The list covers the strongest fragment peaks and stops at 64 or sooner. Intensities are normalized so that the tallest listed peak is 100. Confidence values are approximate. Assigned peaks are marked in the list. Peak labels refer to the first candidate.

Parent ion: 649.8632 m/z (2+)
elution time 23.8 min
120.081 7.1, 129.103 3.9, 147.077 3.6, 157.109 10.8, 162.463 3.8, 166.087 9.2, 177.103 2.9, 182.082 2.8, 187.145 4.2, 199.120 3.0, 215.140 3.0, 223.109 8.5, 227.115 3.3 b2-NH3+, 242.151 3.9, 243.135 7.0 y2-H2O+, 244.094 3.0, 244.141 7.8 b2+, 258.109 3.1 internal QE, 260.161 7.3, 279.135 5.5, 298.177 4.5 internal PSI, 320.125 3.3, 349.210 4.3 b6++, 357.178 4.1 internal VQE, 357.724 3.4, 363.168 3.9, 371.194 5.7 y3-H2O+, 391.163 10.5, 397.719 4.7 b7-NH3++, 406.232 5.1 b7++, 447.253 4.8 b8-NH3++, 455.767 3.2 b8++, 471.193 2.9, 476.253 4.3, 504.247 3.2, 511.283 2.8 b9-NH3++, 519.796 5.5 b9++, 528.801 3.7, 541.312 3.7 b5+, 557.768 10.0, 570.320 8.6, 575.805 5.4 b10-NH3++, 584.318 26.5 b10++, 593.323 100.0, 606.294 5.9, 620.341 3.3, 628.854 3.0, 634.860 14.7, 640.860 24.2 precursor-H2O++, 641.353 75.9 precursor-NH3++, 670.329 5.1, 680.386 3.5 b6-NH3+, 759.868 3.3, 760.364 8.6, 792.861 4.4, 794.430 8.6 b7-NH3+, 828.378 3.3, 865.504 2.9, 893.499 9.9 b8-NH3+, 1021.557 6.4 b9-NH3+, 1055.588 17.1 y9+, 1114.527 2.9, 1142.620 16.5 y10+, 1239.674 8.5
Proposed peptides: {"RSPSIRNVQEL": 0.99}
Modified residues: none; Formula: C54H95N19O18; Calculated monoisotopic mass: 1297.7102 Da; Precursor error: +1.2 ppm

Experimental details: The sample analysed here came from Homo sapiens. Recorded for this sample: method: Orbitrap Fusion Lumos, chymotrypsin digest, EThcD. Protein digestion was performed with chymotrypsin. Fragmentation mode: HCD.